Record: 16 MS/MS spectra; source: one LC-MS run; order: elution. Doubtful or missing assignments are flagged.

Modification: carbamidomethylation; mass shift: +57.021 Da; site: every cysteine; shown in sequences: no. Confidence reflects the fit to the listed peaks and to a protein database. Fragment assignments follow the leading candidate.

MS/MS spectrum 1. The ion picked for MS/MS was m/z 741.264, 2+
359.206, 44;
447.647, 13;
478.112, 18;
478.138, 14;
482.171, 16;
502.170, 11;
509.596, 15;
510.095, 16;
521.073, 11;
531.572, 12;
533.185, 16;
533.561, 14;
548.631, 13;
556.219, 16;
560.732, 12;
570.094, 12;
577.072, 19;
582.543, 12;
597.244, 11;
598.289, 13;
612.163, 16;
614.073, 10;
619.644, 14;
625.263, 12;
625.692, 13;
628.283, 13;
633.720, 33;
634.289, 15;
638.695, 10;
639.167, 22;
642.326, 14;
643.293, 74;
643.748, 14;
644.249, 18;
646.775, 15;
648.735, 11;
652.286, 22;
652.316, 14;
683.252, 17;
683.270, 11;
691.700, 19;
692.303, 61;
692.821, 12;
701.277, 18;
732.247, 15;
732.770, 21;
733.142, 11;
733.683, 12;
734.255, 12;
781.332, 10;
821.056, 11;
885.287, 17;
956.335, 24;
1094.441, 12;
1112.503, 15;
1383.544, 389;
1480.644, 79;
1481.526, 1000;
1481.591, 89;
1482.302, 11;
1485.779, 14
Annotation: parent at 1481.53, y3 at 359.21, y10²⁺ at 633.72, b8 at 956.34, b7 at 885.29, y9-H3PO4²⁺ at 556.22, b5-H3PO4 at 502.17, y5 at 597.24
Match: SQGCS[Phospho]REAS[Phospho]PSR
Estimated confidence: 70%
Lower-ranked matches: S[Phospho]QGCSREAS[Phospho]PSR - 20%
The site of the modification is ambiguous.
Taxon: Homo sapiens

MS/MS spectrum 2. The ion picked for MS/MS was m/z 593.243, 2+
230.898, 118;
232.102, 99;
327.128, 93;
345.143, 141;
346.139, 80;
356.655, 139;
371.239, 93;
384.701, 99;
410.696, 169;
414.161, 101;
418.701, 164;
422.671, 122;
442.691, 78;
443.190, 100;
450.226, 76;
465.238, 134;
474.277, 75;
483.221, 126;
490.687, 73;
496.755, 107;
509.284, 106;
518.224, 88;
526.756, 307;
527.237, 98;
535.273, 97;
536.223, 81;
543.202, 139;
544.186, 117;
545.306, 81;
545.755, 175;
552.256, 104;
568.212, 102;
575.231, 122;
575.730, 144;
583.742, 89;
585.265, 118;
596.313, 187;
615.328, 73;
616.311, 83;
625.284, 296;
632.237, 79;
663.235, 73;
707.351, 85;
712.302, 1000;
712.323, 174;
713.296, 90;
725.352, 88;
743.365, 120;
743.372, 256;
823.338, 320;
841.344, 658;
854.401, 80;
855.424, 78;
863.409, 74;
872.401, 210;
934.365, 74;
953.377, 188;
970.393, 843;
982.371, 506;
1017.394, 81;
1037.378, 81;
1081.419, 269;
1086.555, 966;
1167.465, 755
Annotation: y6 at 712.30, y8 at 970.39, y7 at 841.34, y7-H2O at 823.34, y8-H3PO4 at 872.40, y8-NH3 at 953.38, b3 at 345.14, y6²⁺ at 356.66, b5-H2O at 543.20, y7-H3PO4 at 743.37, b5-NH3 at 544.19, b3-H2O at 327.13, y3 at 371.24, y9²⁺ at 536.22
Match: NTEESSS[Phospho]PVR
Estimated confidence: 75%
Lower-ranked matches: NTEESS[Phospho]SPVR - 15%; NTEES[Phospho]SSPVR - 10%
The site of the modification is ambiguous.
Taxon: Homo sapiens

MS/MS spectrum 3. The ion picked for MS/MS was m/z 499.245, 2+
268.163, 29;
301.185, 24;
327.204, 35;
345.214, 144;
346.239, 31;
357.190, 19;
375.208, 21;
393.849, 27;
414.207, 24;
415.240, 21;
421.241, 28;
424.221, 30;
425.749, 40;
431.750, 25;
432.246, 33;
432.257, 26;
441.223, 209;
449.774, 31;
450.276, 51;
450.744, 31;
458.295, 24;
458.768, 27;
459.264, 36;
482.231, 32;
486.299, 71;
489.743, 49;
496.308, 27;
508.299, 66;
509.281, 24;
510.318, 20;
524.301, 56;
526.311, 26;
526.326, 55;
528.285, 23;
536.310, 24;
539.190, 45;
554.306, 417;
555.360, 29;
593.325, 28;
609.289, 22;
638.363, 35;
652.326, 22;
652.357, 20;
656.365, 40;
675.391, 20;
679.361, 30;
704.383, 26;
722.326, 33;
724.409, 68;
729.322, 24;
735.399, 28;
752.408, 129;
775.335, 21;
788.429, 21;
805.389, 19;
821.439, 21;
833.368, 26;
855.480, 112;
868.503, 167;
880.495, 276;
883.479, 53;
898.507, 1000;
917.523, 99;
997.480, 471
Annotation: parent at 997.48, y4 at 486.30, y6-H3PO4 at 656.37, b6 at 722.33, b4-H3PO4 at 414.21
Match: SRTS[Phospho]PITR
Estimated confidence: 70%
Lower-ranked matches: S[Phospho]RTSPITR - 10%; SRT[Phospho]SPITR - 10%
The site of the modification is ambiguous.
Taxon: Homo sapiens

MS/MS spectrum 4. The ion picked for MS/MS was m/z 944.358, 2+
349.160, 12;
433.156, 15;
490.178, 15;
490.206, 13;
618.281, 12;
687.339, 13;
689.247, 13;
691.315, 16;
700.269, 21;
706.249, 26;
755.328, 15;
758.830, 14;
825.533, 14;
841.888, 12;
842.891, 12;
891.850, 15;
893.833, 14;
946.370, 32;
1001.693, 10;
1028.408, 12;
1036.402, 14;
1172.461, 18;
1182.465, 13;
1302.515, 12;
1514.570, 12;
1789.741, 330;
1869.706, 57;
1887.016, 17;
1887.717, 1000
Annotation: parent at 1887.72, b7 at 706.25, b11 at 1172.46, b5 at 490.18, y7-H3PO4 at 755.33, y14-H3PO4²⁺ at 758.83, y10 at 1182.47, y6-H3PO4 at 618.28
Match: GSETDTDSEIHES[Phospho]ASDK
Estimated confidence: 50%
Lower-ranked matches: GSETDTDSEIHESAS[Phospho]DK - 35%
The site of the modification is ambiguous.
Taxon: Homo sapiens

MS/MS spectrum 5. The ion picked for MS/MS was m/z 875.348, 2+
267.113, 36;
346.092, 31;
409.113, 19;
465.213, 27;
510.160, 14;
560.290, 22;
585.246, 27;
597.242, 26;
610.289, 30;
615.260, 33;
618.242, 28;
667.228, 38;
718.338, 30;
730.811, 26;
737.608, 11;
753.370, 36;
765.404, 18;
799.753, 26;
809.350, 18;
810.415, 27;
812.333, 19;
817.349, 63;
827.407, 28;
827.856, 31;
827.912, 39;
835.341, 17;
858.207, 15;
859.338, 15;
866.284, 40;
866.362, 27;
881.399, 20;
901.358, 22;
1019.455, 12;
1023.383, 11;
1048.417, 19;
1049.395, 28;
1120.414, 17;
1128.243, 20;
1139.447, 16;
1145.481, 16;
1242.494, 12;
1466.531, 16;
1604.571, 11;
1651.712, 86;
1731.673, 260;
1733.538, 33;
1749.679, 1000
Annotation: b2 at 267.11, b5 at 615.26, y4 at 465.21, b5-H2O at 597.24, y5-H2O at 560.29, y9 at 1048.42
Match: EHQGYSS[Phospho]ESSICASK
Estimated confidence: 40%
Lower-ranked matches: EHQGYSSES[Phospho]SICASK - 15%; EHQGYSSESSICAS[Phospho]K - 15%; EHQGYSSESS[Phospho]ICASK - 15%
The site of the modification is ambiguous.
Taxon: Homo sapiens

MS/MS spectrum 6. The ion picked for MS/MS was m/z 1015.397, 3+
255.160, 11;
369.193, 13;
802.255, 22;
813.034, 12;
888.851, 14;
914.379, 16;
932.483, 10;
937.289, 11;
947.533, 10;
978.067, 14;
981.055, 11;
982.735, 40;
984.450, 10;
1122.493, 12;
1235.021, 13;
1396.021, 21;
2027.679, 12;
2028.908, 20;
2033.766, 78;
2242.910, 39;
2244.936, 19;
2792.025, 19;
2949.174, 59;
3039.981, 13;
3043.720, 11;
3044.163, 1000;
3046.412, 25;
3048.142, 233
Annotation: parent-H3PO4³⁺ at 982.74, y7 at 802.26, y25²⁺ at 1396.02, b22²⁺ at 1235.02, b9 at 984.45
Match: RPGT[Phospho]QGHLGPEKEEEESDGEPEDSS[Phospho]TS
Estimated confidence: 15%
Lower-ranked matches: RPGT[Phospho]QGHLGPEKEEEESDGEPEDS[Phospho]STS - 15%; RPGT[Phospho]QGHLGPEKEEEESDGEPEDSST[Phospho]S - 5%; RPGTQGHLGPEKEEEES[Phospho]DGEPEDSS[Phospho]TS - 5%
The site of the modification is ambiguous.

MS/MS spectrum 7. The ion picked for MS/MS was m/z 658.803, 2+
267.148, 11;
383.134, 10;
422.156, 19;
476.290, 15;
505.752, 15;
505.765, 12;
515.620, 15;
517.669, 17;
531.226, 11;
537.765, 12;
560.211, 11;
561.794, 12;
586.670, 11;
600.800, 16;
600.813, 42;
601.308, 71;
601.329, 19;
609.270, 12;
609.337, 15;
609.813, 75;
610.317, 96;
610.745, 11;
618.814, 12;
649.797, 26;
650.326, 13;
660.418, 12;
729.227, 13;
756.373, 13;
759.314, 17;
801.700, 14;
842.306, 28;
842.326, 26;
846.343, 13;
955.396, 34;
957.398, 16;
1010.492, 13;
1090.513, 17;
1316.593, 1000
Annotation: parent at 1316.59, parent-H3PO4²⁺ isotope at 610.32, parent-H3PO4²⁺ at 609.81, b8 at 955.40, b7 at 842.31, parent-H2O²⁺ at 649.80, y10-H3PO4 at 1090.51, b6 at 729.23, b5-H3PO4 at 560.21, b3 at 383.13
Match: KS[Phospho]SCDAILSQK
Estimated confidence: 50%
Lower-ranked matches: KSS[Phospho]CDAILSQK - 40%
The site of the modification is ambiguous.
Taxon: Homo sapiens

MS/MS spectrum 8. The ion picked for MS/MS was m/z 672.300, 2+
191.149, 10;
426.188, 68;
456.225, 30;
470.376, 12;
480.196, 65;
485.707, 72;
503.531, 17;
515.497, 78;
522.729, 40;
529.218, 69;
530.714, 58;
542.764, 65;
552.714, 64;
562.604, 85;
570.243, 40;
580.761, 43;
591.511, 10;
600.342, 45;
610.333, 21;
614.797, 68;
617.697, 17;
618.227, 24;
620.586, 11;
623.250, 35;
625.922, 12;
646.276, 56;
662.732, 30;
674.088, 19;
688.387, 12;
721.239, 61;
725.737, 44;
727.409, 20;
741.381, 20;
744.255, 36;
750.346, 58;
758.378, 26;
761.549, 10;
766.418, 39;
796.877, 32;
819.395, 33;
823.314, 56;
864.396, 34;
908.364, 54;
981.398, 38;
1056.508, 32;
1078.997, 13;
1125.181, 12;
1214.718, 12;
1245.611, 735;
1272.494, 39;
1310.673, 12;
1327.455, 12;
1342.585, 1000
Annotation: b4 at 480.20, b6-H3PO4 at 646.28, y6 at 600.34, y8-H3PO4 at 766.42, b6 at 744.26, y8 at 864.40
Match: S[Phospho]VGRPS[Phospho]PLASGR
Estimated confidence: 60%

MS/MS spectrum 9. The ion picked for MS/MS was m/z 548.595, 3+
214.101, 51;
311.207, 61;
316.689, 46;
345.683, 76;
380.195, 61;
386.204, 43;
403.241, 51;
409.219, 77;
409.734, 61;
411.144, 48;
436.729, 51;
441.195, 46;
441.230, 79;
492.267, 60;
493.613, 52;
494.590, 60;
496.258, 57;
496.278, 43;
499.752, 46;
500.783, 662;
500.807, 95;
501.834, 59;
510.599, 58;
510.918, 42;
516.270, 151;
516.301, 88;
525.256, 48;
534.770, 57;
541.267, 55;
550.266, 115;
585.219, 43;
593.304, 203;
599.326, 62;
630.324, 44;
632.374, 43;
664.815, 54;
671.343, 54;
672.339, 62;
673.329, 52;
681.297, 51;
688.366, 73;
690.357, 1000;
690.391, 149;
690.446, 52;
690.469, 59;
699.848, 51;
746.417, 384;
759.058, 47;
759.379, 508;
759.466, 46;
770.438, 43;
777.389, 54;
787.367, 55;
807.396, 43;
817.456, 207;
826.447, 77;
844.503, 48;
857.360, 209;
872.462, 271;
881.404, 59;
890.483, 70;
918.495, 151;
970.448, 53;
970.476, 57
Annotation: y7 at 746.42, y8 at 817.46, y9 at 918.50, y10²⁺ at 516.30, y13²⁺ at 688.37, y5²⁺ at 316.69, y5 at 632.37
Match: S[Phospho]TQESLTAGGTDLKR
Estimated confidence: 50%
Lower-ranked matches: ST[Phospho]QESLTAGGTDLKR - 25%; STQES[Phospho]LTAGGTDLKR - 10%
The site of the modification is ambiguous.
Taxon: Homo sapiens

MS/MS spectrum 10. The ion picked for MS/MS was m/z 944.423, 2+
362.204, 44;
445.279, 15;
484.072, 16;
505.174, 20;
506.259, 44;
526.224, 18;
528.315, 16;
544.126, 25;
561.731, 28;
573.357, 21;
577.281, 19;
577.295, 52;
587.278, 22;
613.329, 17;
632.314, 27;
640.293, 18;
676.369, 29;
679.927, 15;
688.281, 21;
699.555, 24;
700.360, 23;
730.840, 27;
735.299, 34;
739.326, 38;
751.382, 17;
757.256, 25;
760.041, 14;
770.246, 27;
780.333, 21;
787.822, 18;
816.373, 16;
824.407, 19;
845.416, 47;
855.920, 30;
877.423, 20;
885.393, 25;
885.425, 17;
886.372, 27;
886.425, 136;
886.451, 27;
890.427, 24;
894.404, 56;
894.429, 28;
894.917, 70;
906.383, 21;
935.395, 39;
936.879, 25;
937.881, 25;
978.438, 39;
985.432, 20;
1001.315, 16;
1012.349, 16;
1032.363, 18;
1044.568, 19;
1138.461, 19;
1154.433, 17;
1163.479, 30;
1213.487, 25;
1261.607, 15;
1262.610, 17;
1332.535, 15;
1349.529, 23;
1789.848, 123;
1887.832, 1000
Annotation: parent at 1887.83, y6 at 577.30, y5 at 506.26, y3 at 362.20, y7 at 676.37, b7 at 700.36, y15²⁺ at 787.82, b6 at 613.33, y13 at 1332.54
Match: SLLNQGSSS[Phospho]EEVAGSSQK
Estimated confidence: 40%
Lower-ranked matches: SLLNQGSS[Phospho]SEEVAGSSQK - 30%; SLLNQGS[Phospho]SSEEVAGSSQK - 20%
The site of the modification is ambiguous.
Taxon: Homo sapiens

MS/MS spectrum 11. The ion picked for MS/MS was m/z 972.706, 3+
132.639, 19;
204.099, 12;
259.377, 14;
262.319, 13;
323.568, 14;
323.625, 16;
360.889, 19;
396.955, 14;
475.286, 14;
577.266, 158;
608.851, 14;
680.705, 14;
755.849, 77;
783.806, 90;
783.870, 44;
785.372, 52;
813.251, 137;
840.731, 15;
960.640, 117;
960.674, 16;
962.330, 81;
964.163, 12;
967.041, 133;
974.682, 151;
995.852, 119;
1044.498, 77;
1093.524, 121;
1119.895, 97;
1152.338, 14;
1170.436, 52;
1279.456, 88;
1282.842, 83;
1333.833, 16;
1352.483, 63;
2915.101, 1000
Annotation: -
Match: no reliable match

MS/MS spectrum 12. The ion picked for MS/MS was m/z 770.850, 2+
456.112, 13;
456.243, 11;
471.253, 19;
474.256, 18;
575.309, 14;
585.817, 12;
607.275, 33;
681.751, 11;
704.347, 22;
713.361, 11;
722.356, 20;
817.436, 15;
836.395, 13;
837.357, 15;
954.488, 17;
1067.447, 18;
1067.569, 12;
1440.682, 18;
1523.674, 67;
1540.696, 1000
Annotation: parent at 1540.70, y6 at 704.35, y4 at 474.26, b8 at 1067.45, y8 at 954.49, b6 at 837.36, y7 at 817.44, b3-H2O at 456.11, y9 at 1067.57, y4-H2O at 456.24
Match: Y[Phospho]ETIHLTEEPTK
Estimated confidence: 80%
Lower-ranked matches: YET[Phospho]IHLTEEPTK - 10%
The site of the modification is ambiguous.
Taxon: Homo sapiens

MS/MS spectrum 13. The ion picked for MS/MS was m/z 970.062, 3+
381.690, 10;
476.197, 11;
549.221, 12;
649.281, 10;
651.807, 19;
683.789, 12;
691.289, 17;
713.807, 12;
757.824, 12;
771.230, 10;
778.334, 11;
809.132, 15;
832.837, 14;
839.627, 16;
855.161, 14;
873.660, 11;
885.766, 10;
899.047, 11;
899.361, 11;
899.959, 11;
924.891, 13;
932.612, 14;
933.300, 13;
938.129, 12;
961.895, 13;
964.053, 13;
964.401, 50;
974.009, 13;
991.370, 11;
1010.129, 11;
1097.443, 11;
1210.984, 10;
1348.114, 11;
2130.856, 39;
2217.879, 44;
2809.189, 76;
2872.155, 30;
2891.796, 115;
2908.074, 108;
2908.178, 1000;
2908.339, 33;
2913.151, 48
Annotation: parent at 2908.18, parent-NH3³⁺ at 964.40, y19 at 2217.88, y18 at 2130.86, b7 at 691.29, y16-H3PO4²⁺ at 924.89, parent-H2O³⁺ at 964.05, y9²⁺ at 549.22, y12²⁺ at 713.81, y9 at 1097.44, b8 at 778.33, y11²⁺ at 649.28
Match: VDSSTNSSPSPQQS[Phospho]ESLS[Phospho]PAHTSDFR
Estimated confidence: 15%
Lower-ranked matches: VDSSTNSSPS[Phospho]PQQSESLS[Phospho]PAHTSDFR - 15%; VDSSTNSSPSPQQS[Phospho]ESLSPAHTS[Phospho]DFR - 10%; VDSSTNSSPS[Phospho]PQQSESLSPAHTS[Phospho]DFR - 10%
The site of the modification is ambiguous.

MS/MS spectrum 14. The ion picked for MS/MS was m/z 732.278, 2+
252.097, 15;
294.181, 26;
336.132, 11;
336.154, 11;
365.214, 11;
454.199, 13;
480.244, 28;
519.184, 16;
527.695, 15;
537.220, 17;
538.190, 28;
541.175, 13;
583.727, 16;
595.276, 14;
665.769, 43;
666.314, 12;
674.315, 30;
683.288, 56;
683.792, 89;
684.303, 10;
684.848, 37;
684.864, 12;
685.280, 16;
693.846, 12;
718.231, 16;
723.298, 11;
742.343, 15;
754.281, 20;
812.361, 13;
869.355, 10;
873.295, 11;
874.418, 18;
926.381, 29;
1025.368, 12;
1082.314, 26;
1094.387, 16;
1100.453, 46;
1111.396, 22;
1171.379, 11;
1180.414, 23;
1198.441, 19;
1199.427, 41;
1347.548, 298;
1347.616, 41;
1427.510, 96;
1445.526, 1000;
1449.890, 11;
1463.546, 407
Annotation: parent at 1463.55, parent-H3PO4²⁺ isotope at 683.79, parent-H3PO4²⁺ at 683.29, y10-H3PO4 at 1100.45, y8-H3PO4 at 926.38, y4 at 480.24, b5-NH3 at 538.19, y2 at 294.18, b9-NH3 at 1082.31, y10-H2O at 1180.41, y9 at 1111.40, y10 at 1198.44, y9-NH3 at 1094.39, y6 at 742.34, y5 at 595.28, b9-H2O²⁺ at 541.18, y3 at 365.21, b3-NH3 at 336.13
Match: QHSSDS[Phospho]FDDAFK
Estimated confidence: 85%
Lower-ranked matches: QHSS[Phospho]DSFDDAFK - 5%
The site of the modification is ambiguous.
Chemical formula: C59H83N16O26P | Backbone bonds with an ion: 7 of 11 | Taxon: Homo sapiens | Residues the ladder does not order: Q1-H2, S4-S6, F11-K12

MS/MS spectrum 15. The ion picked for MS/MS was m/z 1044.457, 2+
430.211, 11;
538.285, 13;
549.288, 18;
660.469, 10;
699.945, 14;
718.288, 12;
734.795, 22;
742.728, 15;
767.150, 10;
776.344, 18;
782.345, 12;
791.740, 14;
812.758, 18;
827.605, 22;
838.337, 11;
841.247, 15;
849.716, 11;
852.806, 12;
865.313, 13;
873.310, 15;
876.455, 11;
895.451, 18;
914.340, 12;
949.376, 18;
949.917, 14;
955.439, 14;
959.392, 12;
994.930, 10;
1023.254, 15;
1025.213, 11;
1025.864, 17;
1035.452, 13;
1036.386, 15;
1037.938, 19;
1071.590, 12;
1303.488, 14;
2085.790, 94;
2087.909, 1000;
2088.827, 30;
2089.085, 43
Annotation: parent at 2087.91, y5 at 549.29, parent-H2O²⁺ at 1035.45, y8 at 876.46
Match: S[Phospho]GRSPTGNT[Phospho]PPVIDSVSEK
Estimated confidence: 25%
Lower-ranked matches: SGRS[Phospho]PTGNT[Phospho]PPVIDSVSEK - 25%
The site of the modification is ambiguous.

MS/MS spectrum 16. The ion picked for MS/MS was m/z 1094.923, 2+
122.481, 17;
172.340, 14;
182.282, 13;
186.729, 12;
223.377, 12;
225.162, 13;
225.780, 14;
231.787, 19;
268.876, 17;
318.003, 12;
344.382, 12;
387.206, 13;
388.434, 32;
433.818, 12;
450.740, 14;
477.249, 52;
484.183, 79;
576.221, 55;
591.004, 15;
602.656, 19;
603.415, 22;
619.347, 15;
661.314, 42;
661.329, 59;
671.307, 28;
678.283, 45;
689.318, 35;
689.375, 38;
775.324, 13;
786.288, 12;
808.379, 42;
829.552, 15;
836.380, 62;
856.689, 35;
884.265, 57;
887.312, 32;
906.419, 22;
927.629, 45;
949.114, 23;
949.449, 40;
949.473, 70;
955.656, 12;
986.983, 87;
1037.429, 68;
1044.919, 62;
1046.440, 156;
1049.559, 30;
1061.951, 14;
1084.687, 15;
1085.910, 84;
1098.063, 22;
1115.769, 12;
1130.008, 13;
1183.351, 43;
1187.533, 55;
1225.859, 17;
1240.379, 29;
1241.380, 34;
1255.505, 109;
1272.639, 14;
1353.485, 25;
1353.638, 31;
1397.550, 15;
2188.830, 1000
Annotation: parent at 2188.83, y11-H3PO4 at 1255.51, parent-H2O²⁺ at 1085.91, b9 at 949.47, b8 at 836.38, b6 at 576.22, y9 at 1183.35, a7 at 661.31, b7 at 689.32, y10 isotope at 1241.38, y7 at 887.31, y10 at 1240.38, b7-H2O at 671.31, y11 at 1353.49
Match: SSQSEGIFLGS[Phospho]ESDEDS[Phospho]VR
Estimated confidence: 60%
Lower-ranked matches: SSQSEGIFLGS[Phospho]ES[Phospho]DEDSVR - 25%; SSQSEGIFLGSES[Phospho]DEDS[Phospho]VR - 5%
The site of the modification is ambiguous.
Taxon: Homo sapiens

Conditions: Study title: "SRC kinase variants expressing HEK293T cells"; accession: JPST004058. Species: Homo sapiens. Proteins were digested with trypsin.